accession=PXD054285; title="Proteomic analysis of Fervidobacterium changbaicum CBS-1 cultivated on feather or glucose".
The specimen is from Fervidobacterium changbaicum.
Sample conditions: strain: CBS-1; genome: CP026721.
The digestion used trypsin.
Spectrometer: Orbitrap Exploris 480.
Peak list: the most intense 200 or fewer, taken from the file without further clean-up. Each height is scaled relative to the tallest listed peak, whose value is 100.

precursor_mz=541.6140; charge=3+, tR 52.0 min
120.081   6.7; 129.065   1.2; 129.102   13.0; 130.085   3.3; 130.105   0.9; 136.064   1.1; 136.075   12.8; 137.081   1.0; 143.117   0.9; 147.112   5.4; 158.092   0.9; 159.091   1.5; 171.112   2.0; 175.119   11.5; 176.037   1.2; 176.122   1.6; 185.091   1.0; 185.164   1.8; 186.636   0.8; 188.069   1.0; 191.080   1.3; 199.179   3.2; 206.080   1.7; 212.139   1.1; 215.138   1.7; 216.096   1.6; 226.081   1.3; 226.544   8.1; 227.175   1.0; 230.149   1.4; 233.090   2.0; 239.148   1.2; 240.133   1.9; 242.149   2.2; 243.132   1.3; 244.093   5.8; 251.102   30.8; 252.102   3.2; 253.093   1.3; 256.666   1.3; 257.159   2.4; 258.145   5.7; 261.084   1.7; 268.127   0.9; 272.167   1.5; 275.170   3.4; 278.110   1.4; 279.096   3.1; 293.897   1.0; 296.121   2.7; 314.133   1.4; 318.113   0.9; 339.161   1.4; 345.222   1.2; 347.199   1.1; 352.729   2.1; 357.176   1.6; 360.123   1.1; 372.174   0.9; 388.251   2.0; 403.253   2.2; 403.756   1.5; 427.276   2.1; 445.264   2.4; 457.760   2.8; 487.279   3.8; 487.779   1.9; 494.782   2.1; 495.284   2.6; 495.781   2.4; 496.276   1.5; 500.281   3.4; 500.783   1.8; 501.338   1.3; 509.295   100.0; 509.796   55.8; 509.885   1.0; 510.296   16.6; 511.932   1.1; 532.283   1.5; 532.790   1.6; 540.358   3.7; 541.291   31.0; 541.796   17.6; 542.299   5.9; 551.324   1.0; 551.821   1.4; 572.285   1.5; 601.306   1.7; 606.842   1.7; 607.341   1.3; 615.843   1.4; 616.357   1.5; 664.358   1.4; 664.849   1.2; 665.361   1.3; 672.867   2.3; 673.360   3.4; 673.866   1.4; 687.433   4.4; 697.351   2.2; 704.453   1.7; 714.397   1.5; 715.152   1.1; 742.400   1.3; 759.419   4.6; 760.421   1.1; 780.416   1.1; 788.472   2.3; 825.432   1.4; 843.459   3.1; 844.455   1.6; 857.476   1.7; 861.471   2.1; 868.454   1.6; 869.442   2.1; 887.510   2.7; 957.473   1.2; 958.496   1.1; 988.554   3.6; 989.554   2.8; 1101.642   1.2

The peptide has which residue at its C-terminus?
Lysine, written K.

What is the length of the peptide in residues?
Peptide length = 13 residues.

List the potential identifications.
DYNELTKEELIQK
Match probability: 99%

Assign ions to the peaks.
129.102 [y1-H2O]; 130.085 [y1-NH3]; 130.105 [y1-H2O iso1]; 136.075 [Imm-Y]; 147.112 [y1]; 251.102 [a2]; 257.159 [y2-H2O]; 258.145 [y2-NH3]; 261.084 [b2-H2O]; 275.170 [y2]; 279.096 [b2]; 339.161 [int NEL-H2O]; 357.176 [int NEL]; 372.174 [int EEL]; 388.251 [y3]; 494.782 [y8++]; 495.284 [y8++ iso1]; 495.781 [y8++ iso2]; 501.338 [y4]; 551.324 [y9++]; 551.821 [y9++ iso1]; 606.842 [y10-H2O++]; 607.341 [y10-H2O++ iso1]; 615.843 [y10++]; 664.358 [y11-NH3++]; 672.867 [y11++]; 742.400 [y6-NH3]; 759.419 [y6]; 760.421 [y6 iso1]; 887.510 [y7]; 988.554 [y8]; 989.554 [y8 iso1]; 1101.642 [y9]

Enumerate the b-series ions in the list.
b2.

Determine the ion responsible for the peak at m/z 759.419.
m/z 759.419 is assigned as y6, that is, the last 6 residues (EELIQK), charge 1+.

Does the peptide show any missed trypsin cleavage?
1 in total, after K7.

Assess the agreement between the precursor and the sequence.
Error +0.2 ppm vs. calculated m/z 541.6139.